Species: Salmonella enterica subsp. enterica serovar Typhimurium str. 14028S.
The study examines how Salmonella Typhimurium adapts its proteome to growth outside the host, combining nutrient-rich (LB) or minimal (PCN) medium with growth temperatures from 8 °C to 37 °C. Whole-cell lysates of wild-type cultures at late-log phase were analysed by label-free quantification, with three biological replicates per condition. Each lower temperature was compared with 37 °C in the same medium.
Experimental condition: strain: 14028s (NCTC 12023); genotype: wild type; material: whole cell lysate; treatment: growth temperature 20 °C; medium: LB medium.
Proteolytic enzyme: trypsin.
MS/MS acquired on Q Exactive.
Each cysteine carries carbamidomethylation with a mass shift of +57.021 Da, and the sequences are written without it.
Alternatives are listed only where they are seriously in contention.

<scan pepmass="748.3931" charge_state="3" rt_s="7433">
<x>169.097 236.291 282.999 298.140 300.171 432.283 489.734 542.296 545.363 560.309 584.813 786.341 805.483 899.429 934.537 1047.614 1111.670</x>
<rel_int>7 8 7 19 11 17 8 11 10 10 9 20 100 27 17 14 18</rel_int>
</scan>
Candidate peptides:
1) IWQQDDLPAELEPYISVVK (90%)
Elemental formula: C104H159N23O32
Precursor error: +2.4 ppm
Explained intensity: 80%
Backbone bonds with an ion: 8 of 18
Observed mass: 2242.157 Da
Order taken from the database: I1-W2, Q3-D6, P8-E10, P13-Y14, S16-K19
Peak annotations:
PA internal	169.097
PAE internal	298.140
b2	300.171
y4	432.283
y5	545.363
PYISV internal	560.309
b6	786.341
y7	805.483
b7	899.429
y8	934.537
y9	1047.614